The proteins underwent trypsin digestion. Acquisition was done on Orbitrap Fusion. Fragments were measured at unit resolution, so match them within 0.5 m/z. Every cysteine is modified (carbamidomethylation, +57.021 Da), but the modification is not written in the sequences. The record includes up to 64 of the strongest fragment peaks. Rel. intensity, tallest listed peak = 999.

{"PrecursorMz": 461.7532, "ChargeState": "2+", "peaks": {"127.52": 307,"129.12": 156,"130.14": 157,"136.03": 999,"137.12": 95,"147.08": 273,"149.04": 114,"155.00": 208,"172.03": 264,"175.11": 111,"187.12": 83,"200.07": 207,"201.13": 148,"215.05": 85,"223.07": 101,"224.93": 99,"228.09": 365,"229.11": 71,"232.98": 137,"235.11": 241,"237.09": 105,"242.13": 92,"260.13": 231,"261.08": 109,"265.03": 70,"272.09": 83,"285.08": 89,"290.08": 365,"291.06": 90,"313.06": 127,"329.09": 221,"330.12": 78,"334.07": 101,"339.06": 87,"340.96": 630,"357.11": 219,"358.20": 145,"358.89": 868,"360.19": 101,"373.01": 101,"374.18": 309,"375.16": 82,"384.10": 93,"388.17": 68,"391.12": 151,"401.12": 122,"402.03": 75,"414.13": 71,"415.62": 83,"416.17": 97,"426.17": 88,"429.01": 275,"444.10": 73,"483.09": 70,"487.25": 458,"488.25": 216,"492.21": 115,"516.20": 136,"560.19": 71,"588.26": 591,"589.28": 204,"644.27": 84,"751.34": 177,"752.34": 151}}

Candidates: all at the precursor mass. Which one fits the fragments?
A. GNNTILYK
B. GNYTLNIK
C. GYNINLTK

B
Ion types: b and y; matched: 3 for A, 7 for B and 2 for C.

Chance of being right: 99%
Marked peaks: 147.08 = y1+ | 260.13 = y2+ | 374.18 = y3+ | 487.25 = y4+ | 588.26 = y5+ | 751.34 = y6+ | 172.03 = b2+ | 242.13 = y2-H2O+ | 357.11 = y3-NH3+ | 155.00 = b2-NH3+ | 136.03 = imm. Y | 375.16 = y3+ isotope | 589.28 = y5+ isotope